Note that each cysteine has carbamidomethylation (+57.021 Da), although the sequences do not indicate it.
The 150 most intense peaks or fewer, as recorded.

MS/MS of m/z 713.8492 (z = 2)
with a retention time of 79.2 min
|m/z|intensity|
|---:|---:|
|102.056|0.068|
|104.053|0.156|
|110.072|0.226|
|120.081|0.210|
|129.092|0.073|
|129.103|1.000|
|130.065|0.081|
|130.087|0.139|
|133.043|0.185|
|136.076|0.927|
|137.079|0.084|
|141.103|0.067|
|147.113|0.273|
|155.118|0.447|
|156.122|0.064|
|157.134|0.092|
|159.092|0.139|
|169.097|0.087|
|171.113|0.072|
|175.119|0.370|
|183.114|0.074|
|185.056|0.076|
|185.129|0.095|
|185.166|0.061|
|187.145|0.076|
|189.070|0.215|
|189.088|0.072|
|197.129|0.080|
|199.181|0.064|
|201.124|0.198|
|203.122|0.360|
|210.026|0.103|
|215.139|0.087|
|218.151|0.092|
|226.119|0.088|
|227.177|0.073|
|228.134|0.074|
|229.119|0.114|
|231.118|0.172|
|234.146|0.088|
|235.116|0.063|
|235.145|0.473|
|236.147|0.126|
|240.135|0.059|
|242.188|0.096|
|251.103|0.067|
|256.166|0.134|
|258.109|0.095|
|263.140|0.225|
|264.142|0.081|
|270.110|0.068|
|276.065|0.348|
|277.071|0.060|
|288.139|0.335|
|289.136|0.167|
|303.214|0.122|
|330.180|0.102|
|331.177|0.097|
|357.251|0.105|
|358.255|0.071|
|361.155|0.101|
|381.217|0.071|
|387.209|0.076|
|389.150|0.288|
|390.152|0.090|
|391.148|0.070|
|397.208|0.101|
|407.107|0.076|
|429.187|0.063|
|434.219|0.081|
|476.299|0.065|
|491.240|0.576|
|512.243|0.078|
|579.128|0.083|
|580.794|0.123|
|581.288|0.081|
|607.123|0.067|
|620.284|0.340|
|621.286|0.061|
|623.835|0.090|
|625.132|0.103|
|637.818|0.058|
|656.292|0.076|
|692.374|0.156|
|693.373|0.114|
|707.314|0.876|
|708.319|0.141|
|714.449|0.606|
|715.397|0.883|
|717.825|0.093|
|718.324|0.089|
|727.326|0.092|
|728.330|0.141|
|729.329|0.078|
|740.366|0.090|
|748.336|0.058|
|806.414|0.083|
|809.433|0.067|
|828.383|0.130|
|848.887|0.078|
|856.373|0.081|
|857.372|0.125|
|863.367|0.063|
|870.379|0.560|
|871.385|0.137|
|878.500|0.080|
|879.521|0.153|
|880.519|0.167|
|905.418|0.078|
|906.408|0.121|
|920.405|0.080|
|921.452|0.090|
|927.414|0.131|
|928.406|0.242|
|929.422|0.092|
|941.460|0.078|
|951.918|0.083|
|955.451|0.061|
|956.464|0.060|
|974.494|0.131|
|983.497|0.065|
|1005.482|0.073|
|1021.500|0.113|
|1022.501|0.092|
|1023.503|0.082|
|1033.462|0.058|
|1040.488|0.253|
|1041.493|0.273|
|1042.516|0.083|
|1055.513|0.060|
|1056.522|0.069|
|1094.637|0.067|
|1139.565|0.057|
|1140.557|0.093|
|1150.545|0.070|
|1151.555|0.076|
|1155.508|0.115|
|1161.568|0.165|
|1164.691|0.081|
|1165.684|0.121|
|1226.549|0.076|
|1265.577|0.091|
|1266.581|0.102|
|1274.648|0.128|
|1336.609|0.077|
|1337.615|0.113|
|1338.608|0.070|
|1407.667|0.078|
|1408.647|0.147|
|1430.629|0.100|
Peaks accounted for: imm E 102.056, imm M 104.053, y1-H2O 129.103, y1-NH3 130.087, imm Y 136.076, imm Y iso1 137.079, y1 147.113, b2 189.070, y2 234.146, b3 288.139, b4 387.209, y3 397.208, y4 512.243, y6 656.292, y7 727.326, y8 856.373, y9 927.414, y10 1040.488, y10 iso1 1041.493, y11 1139.565
Top hit: MGVVLAEAGSDYSK (confident, 99%)
Mods: none
Chemical formula: C61H99N15O22S
Calculated monoisotopic mass: 1425.6810 Da
Explained intensity: 20%
Neutral mass: 1425.684 Da
Termini: one end was not made by the enzyme
Residues the ladder does not order: M1-G2, G9-S10

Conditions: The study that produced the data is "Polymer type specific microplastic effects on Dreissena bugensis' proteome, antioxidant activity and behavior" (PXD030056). Material from Dreissena rostriformis bugensis was analysed. Experimental condition: material: digestive gland. Peptides were generated by digestion with trypsin. Data acquired on Q Exactive HF-X.